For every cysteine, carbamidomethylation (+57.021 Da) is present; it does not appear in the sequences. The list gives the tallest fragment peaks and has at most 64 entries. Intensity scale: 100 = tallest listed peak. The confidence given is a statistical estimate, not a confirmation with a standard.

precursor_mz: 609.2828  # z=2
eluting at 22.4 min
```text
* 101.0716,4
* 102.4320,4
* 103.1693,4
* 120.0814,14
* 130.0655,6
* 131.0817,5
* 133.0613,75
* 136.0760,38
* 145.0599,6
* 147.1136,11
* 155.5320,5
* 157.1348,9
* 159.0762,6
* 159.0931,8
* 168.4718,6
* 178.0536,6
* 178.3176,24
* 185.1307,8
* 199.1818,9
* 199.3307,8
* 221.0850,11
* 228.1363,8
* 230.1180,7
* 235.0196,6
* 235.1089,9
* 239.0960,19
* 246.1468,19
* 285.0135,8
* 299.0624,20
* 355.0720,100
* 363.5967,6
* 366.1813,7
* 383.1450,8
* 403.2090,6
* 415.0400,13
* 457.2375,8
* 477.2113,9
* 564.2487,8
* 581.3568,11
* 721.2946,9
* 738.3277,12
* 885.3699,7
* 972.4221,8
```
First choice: FSNQFNYALN
Reliability: 0.99
PTMs: none; Protein match: UV-stimulated scaffold protein A (UVSSA, Q2YD98); Measured neutral mass: 1216.551 Da; Order not fixed by the main ion series: F1-S2, N3-Q4, F5-N6, Y7-A8
What each peak is:
* 133.0613 = y1
* 246.1468 = y2
* 235.1089 = b2
* 477.2113 = b4
* 738.3277 = b6
* 972.4221 = b8
* 228.1363 = y2-18
* 721.2946 = b6-17
* 101.0716 = imm(Q)
* 120.0814 = imm(F)
* 136.0760 = imm(Y)

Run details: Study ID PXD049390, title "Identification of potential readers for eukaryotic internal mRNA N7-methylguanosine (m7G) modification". In terms of species, the sample is from Homo sapiens. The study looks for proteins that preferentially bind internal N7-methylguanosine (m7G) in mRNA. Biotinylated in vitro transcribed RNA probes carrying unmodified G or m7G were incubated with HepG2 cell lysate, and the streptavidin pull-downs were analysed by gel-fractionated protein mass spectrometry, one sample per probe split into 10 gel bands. The digesting enzyme was trypsin. Instrument = Orbitrap Fusion Lumos.